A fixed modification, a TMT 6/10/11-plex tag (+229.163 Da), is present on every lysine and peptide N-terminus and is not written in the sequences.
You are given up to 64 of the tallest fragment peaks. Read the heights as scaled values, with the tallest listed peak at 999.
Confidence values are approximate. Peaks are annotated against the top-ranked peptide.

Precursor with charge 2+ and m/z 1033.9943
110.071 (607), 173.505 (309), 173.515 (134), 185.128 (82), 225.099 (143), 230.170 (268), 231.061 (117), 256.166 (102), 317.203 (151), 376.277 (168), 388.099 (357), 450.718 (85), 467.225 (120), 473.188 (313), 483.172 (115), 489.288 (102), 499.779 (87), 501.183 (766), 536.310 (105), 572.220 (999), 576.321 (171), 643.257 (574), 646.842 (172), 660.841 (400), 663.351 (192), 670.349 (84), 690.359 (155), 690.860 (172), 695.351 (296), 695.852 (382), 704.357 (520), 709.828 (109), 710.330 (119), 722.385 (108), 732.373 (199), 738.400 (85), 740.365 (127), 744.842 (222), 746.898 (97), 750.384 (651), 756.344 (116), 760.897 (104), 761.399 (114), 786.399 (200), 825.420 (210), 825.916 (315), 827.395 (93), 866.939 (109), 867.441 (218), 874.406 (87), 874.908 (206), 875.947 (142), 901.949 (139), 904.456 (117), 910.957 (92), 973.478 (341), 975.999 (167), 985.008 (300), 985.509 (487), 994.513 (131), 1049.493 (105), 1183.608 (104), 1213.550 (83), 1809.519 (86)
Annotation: 110.071 [Imm-H] | 230.170 [whole tag] | 317.203 [b1] | 467.225 [internal HSLE] | 489.288 [b3] | 576.321 [b4] | 660.841 [b12-H3PO4(2+)] | 663.351 [b5] | 704.357 [b13-H3PO4(2+)] | 709.828 [b12(2+)] | 710.330 [b12(2+) 13C] | 722.385 [a6] | 732.373 [b6-H2O] | 750.384 [b6] | 760.897 [b14-H3PO4(2+)] | 761.399 [b14-H3PO4(2+) 13C] | 786.399 [y7] | 825.420 [b15-H3PO4(2+)] | 825.916 [b15-H3PO4(2+) 13C] | 874.406 [b15(2+)] | 875.947 [b16-H3PO4(2+)] | 904.456 [b8] | 973.478 [b9-H3PO4] | 985.008 [precursor-H3PO4(2+)] | 985.509 [precursor-H3PO4(2+) 13C] | 1183.608 [b11-H3PO4]
ID: SATSSSPGS(ph)PLHSLETSL (tentative, 50%); or SATSSSPGS(ph)PIHSLETSL (tentative, 50%)
These differ only by I and L, which have the same mass.

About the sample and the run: Source species: Homo sapiens. Sample details: material: pituitary tumour tissue; clinical group: non-functioning pituitary tumour; extract: TiO2 phosphopeptide enrichment; tmt channels: non-invasive/non-recurrent (126), invasive (127, 129), recurrent (130); fraction: bRPLC fraction 7. Digestion was done with trypsin. Tandem mass spectra were obtained on LTQ Orbitrap by means of HCD fragmentation.